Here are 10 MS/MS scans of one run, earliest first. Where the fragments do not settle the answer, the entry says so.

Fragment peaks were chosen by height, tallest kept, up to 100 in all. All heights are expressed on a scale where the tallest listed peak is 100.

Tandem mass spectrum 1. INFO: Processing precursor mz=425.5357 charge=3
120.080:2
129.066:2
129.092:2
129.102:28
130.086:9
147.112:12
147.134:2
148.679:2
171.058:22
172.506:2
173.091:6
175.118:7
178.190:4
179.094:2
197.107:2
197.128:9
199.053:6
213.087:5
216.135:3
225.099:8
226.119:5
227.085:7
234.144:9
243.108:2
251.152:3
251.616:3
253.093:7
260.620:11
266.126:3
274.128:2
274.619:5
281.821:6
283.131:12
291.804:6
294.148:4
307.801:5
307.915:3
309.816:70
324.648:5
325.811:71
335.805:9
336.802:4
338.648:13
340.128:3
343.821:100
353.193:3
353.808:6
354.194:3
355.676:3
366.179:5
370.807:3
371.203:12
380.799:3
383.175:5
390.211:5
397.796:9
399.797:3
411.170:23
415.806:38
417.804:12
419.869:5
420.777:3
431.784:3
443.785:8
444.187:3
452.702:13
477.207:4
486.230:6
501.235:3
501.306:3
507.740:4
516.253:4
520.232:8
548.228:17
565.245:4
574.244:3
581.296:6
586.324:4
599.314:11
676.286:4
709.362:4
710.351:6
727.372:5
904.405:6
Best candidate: M[Oxidation]PPS[Dehydrated]HQLDHSK (confidence 70%); alternatively none of these (confidence 30%)
Interpreted peaks:
129.102: y1-H2O+
130.086: y1-NH3+
147.112: y1+
216.135: y2-H2O+
227.085: b2-H2O+
234.144: y2+
274.619: b5++
338.648: b6++
353.193: y3-H2O+
355.676: y6-NH3++
366.179: int(LDH)
371.203: y3+
383.175: a4+
411.170: b4+
444.187: b8-NH3++
452.702: b8++
486.230: y4+
520.232: a5+
548.228: b5+
599.314: y5+
676.286: b6+
709.362: y6-H2O+
710.351: y6-NH3+
727.372: y6+
904.405: b8+

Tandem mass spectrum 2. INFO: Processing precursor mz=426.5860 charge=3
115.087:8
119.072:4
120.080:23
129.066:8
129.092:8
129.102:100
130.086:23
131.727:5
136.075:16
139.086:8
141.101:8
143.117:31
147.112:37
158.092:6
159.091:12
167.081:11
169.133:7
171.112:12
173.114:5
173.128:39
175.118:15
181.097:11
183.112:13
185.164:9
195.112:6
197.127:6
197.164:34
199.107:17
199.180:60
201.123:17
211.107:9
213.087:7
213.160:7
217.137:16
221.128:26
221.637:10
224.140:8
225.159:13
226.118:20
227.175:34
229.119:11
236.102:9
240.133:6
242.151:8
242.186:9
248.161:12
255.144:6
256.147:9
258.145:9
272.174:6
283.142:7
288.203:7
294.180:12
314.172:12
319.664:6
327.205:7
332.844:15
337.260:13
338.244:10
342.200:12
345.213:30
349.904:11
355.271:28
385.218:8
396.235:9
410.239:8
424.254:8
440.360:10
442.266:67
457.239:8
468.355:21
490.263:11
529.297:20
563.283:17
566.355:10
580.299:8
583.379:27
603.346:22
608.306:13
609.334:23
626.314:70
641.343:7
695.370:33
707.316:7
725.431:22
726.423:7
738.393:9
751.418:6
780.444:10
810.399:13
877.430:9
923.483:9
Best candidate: KLLLDPS[Dehydrated]SPPTK (confidence 80%); alternatively KLLLDPSS[Dehydrated]PPTK (confidence 10%)
Interpreted peaks for the leading candidate:
129.102: y1-H2O+
130.086: y1-NH3+
147.112: y1+
169.133: b3-H2O++
221.637: y4++
225.159: b2-NH3+
242.186: b2+
248.161: y2+
256.147: y5-H2O++
327.205: y3-H2O+
337.260: b3-H2O+
338.244: b3-NH3+
342.200: int(LLD)
345.213: y3+
355.271: b3+
424.254: y4-H2O+
440.360: a4+
442.266: y4+
468.355: b4+
529.297: y5+
566.355: b5-NH3+
583.379: b5+
695.370: y7+
810.399: y8+
923.483: y9+

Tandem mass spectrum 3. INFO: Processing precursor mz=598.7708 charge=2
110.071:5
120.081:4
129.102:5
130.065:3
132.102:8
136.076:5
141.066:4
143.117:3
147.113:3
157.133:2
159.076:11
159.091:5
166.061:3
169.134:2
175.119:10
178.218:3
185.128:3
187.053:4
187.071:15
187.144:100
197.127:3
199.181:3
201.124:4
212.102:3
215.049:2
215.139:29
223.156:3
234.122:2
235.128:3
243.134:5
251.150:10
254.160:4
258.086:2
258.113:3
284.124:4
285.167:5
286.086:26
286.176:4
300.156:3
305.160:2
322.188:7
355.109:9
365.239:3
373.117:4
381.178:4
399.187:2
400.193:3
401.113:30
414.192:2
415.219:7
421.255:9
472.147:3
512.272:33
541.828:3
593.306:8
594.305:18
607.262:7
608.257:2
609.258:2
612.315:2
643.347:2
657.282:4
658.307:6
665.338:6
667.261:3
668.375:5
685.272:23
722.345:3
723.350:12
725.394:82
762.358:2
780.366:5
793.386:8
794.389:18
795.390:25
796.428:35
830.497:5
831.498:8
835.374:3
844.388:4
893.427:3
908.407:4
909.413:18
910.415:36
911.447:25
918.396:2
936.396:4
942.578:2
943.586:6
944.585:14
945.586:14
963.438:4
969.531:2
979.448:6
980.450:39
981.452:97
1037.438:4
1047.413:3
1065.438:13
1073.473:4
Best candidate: C[Pyro-carbamidomethyl]AADAGRPPGEL (confidence 75%); alternatively none of these (confidence 25%)
Interpreted peaks:
132.102: y1+
187.053: a2+
215.049: b2+
243.134: y2-H2O+
284.124: int(PGE)
285.167: int(AGR)
286.086: b3+
300.156: y3-H2O+
373.117: a4+
381.178: int(PPGE)
400.193: int(DAGR)
401.113: b4+
415.219: y4+
472.147: b5+
512.272: y5+
657.282: a7+
667.261: b7-H2O+
668.375: y6+
685.272: b7+
725.394: y7+
796.428: y8+
908.407: a10+
918.396: b10-H2O+
936.396: b10+
1065.438: b11+

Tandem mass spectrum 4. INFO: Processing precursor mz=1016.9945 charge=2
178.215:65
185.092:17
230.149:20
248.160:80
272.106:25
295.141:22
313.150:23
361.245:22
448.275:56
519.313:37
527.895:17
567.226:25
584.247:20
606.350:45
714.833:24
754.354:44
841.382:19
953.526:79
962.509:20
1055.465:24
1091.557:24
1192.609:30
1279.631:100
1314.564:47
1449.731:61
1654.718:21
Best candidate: C[Pyro-carbamidomethyl]KPSQGLSTEENLSASITK (confidence 75%); alternatively none of these (confidence 25%)
Interpreted peaks:
185.092: int(PS)
230.149: y2-H2O+
248.160: y2+
272.106: b2+
295.141: int(PSQ-H2O)
313.150: int(PSQ)
361.245: y3+
448.275: y4+
519.313: y5+
567.226: b5-NH3+
584.247: b5+
606.350: y6+
754.354: b7+
841.382: b8+
962.509: y9+
1091.557: y10+
1192.609: y11+
1279.631: y12+
1314.564: b12+
1449.731: y14+
1654.718: b16-H2O+

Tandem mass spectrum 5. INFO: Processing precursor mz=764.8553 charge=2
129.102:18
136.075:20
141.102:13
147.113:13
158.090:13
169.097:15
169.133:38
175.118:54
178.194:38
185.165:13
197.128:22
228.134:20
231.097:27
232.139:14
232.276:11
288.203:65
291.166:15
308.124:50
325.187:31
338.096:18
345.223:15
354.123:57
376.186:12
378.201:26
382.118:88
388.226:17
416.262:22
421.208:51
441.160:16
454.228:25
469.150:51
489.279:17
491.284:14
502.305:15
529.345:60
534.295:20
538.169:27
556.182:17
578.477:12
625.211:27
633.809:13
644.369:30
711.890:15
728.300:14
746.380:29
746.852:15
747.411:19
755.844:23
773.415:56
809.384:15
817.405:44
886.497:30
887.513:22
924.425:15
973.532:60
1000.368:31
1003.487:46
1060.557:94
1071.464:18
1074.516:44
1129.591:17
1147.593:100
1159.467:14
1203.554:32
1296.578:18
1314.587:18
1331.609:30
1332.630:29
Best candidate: C[Pyro-carbamidomethyl]THSSSIEDLALGR (confidence 70%); alternatively none of these (confidence 30%)
Interpreted peaks:
158.090: y1-NH3+
175.118: y1+
232.139: y2+
345.223: y3+
354.123: a3+
378.201: y7-H2O++
382.118: b3+
416.262: y4+
469.150: b4+
529.345: y5+
538.169: b5-H2O+
556.182: b5+
625.211: b6-H2O+
644.369: y6+
755.844: p-H2O++
773.415: y7+
886.497: y8+
973.532: y9+
1000.368: b9+
1060.557: y10+
1129.591: y11-H2O+
1147.593: y11+

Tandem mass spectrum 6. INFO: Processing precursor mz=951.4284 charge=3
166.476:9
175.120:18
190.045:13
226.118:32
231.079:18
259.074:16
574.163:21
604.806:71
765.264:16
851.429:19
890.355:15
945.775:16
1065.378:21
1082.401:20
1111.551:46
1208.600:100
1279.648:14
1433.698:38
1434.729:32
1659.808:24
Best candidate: M[Oxidation]E[Dehydrated]PDMYWNKPEPQPPYTAASAQFR (confidence 30%); alternatively M[Oxidation]EPD[Dehydrated]MYWNKPEPQPPYTAASAQFR (confidence 5%); alternatively none of these (confidence 65%)
Interpreted peaks for the leading candidate:
175.120: y1+
226.118: int(PQ)
231.079: a2+
259.074: b2+
604.806: y11++
765.264: b6+
851.429: y8+
1065.378: b8+
1111.551: y10+
1208.600: y11+
1433.698: y13+
1659.808: y15+

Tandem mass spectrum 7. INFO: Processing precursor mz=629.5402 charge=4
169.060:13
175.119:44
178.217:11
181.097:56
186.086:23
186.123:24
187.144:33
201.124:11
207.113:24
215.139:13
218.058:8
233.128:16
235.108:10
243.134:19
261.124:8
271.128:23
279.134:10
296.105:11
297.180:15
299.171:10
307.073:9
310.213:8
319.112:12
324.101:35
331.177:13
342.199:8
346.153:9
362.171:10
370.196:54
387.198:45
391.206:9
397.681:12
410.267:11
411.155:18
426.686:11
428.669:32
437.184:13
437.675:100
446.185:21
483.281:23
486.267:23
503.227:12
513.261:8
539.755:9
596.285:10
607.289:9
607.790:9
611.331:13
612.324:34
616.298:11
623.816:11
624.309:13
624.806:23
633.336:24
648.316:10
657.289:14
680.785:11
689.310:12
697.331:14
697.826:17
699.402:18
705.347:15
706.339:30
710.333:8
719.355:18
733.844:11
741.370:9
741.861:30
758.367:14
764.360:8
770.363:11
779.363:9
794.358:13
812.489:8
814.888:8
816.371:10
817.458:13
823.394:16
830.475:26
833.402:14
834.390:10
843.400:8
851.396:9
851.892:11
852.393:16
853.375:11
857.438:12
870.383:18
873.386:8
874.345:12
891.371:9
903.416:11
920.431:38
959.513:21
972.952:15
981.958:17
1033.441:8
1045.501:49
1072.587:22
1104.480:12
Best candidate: YC[Carbamidomethyl]GKPYTYAYGLGLNHFVPDR with an aluminium ion in place of three protons (+23.958 Da) (unlocalised) (confidence 90%)
Interpreted peaks:
175.119: y1+
296.105: a2+
324.101: b2+
346.153: int(C[Carbamidomethyl]GK)
362.171: int(PYT)
397.681: y6++
411.155: y3+
426.686: b7-H2O++
446.185: y7-NH3++
539.755: y9++
596.285: y10++
616.298: y11-NH3++
624.806: y11++
657.289: y5+
697.331: y12-H2O++
697.826: y12-NH3++
706.339: y12++
710.333: b12-H2O++
741.861: y13++
794.358: y6+
814.888: y14-NH3++
823.394: y14++
852.393: b15-H2O++
870.383: b7+
891.371: y7-NH3+
1033.441: b8+
1104.480: b9+

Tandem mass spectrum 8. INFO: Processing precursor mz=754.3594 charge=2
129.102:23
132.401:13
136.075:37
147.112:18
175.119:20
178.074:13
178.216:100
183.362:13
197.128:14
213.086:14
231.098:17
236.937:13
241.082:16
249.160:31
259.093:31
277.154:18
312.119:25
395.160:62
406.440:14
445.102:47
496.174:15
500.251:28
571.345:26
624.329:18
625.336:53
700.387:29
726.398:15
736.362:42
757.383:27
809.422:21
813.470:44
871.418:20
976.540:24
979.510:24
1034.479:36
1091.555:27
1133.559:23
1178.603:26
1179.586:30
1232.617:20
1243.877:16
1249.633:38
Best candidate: EEASDYLELD[Dehydrated]TIK (confidence 60%); alternatively EEASDYLELDT[Dehydrated]IK (confidence 30%); alternatively none of these (confidence 10%)
Interpreted peaks for the leading candidate:
129.102: y1-H2O+
136.075: imm(Y)
147.112: y1+
231.098: a2+
241.082: b2-H2O+
259.093: b2+
312.119: b3-H2O+
571.345: y5+
700.387: y6+
813.470: y7+
976.540: y8+
1091.555: y9+
1178.603: y10+
1232.617: y11-NH3+
1249.633: y11+

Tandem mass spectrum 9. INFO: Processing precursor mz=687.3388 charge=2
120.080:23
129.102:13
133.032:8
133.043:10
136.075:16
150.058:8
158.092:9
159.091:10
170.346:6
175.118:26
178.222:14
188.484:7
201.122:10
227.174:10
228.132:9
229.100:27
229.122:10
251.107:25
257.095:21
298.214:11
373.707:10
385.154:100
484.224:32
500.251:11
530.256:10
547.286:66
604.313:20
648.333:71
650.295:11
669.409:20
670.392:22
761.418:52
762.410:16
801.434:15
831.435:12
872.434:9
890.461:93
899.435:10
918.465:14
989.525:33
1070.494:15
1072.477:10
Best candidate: C[Pyro-carbamidomethyl]IQVEITPTSSR (confidence 75%); alternatively none of these (confidence 25%)
Interpreted peaks:
158.092: y1-NH3+
175.118: y1+
229.100: a2+
257.095: b2+
385.154: b3+
484.224: b4+
530.256: y5-NH3+
547.286: y5+
648.333: y6+
761.418: y7+
890.461: y8+
989.525: y9+

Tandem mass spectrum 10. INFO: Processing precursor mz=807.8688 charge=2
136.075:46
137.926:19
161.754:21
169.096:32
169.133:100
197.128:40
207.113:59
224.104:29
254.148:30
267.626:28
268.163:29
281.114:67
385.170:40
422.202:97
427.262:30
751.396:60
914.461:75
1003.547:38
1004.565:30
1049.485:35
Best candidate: APVPTGEVYFADSFD (confidence 90%)
Interpreted peaks:
136.075: imm(Y)
169.096: b2+
268.163: b3+
281.114: y2+
385.170: int(PTGE)
751.396: b8+
914.461: b9+

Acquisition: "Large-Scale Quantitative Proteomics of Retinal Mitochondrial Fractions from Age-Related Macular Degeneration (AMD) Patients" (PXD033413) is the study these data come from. Organism(s): Homo sapiens. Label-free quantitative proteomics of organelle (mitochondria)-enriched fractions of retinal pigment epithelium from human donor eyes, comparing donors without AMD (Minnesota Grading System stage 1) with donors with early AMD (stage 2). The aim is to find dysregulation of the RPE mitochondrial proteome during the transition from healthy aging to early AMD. Recorded for this sample: material: retinal pigment epithelium, organelle-enriched fraction; clinical group: no AMD (Minnesota Grading System stage 1). The enzyme used for digestion was trypsin. The peptides were measured on Orbitrap Fusion Lumos.